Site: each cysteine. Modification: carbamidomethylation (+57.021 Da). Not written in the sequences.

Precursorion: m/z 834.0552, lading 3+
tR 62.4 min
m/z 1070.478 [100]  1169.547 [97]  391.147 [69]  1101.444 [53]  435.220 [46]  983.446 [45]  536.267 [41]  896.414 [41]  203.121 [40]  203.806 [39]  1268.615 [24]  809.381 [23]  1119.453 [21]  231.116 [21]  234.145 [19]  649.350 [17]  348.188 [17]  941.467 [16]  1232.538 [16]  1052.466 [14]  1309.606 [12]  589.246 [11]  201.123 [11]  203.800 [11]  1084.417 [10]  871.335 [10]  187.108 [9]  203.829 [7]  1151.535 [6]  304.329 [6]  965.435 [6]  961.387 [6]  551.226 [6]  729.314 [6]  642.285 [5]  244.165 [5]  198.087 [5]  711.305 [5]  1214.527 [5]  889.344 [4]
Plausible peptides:
1) MVCPTGSGNGASLVVSSSCLTSNSK	99%
Cleavages seen: 16 of 24
Neutral mass: 2499.144 Da
Residues the ladder does not order: M1-V2, P4-T5, G6-G10, A11-S12, S24-K25
Ions assigned: y2 234.15; y3 348.19; y4 435.22; y5 536.27; y6 649.35; y7 809.38; y8 896.41; y9 983.45; y10 1070.48; y11 1169.55; y12 1268.62; b2 231.12; b3 391.15; b5 589.25; b10 961.39; b12 1119.45; b13 1232.54; y9-18 965.44; y10-18 1052.47; y11-18 1151.54; b12-18 1101.44; b13-18 1214.53; a2 203.12; internal-VS 187.11; internal-SL 201.12

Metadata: Proteolysis was carried out with trypsin. Spectra were acquired on Q Exactive.